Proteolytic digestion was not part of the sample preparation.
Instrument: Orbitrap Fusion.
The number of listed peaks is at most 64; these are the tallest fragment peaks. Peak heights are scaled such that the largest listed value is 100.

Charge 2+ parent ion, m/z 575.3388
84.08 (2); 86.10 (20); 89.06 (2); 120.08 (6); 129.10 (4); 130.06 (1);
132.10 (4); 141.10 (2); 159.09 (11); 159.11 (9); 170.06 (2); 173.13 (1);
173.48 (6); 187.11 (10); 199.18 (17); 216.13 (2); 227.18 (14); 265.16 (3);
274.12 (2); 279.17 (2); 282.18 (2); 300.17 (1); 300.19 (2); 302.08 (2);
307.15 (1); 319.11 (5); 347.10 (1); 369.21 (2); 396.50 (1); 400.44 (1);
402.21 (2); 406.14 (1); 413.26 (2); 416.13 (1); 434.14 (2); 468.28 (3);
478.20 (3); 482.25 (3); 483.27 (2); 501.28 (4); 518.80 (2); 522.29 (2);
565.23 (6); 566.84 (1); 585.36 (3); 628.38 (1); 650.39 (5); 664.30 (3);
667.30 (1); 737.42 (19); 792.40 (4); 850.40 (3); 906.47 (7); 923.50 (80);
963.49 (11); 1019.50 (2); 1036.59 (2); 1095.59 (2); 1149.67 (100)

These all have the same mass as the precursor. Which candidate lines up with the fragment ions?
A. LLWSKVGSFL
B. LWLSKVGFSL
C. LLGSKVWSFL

Answer A: LLWSKVGSFL. b and y ions that find a matching peak: 12 for A, 10 for B and 6 for C.

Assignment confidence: 99%
Assigned peaks: 132.10 is y1 +L, 279.17 is y2 +F, 522.29 is y5 +VGS, 650.39 is y6 +K, 737.42 is y7 +S, 369.21 is y7++, 923.50 is y8 +W, 1036.59 is y9 +L, 518.80 is y9++, 227.18 is b2 +LL, 413.26 is b3 +W, 628.38 is b5 +SK, 906.47 is y8-NH3, 501.28 is b9-NH3++, 199.18 is a2, 1149.67 is prec, 216.13 is internal SK, 274.12 is internal WS, 300.17 is internal LW, 402.21 is internal WSK, 84.08 is imm(K-NH3), 86.10 is imm(L/I), 120.08 is imm(F), 159.09 is imm(W)